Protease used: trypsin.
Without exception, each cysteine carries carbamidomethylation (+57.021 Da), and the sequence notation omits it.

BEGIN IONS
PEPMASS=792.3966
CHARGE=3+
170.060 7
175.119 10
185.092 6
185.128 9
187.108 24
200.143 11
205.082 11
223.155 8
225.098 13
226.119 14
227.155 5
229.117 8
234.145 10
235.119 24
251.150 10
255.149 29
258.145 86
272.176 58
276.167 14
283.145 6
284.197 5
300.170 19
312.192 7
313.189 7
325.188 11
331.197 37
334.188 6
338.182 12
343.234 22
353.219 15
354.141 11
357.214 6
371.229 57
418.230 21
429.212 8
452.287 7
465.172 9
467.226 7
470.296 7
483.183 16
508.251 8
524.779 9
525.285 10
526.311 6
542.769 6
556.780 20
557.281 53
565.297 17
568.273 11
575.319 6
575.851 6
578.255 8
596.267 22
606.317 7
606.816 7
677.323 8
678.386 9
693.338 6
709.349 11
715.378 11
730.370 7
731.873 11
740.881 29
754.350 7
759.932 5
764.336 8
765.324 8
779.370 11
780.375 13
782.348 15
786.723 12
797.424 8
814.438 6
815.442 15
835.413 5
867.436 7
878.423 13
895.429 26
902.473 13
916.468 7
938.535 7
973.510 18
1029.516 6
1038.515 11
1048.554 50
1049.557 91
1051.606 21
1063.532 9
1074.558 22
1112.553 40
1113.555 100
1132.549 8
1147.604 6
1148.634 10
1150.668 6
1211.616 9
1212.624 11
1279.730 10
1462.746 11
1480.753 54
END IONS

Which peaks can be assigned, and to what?
- 234.145: y2 +SK
- 331.197: y3 +P
- 418.230: y4 +S
- 565.297: y5 +F
- 678.386: y6 +I
- 815.442: y7 +H
- 902.473: y8 +S
- 973.510: y9 +A
- 1074.558: y10 +T
- 1211.616: y11 +H
- 606.317: y11 2+
- 1480.753: y14 +PAT
- 740.881: y14 2+
- 797.424: y15 2+ +I
- 1038.515: y19 2+
- 730.370: y20 3+ +L
- 300.170: b2 +WL
- 429.212: b3 +E
- 782.348: b6 +ESH
- 895.429: b7 +I
- 313.189: y3-H2O
- 1462.746: y14-H2O
- 731.873: y14-H2O 2+
- 764.336: b6-H2O
- 272.176: a2
- 754.350: a6
- 867.436: a7
- 786.723: precursor-NH3 3+
- 338.182: SHI internal
- 354.141: ESH internal
- 467.226: ESHI internal
- 483.183: EESH internal
- 508.251: PATHT internal
- 606.816: y11 2+ M+1
- 1212.624: y11 M+1

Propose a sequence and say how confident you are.
WLEESHIPATHTASHIFSPSK
Reliability: confident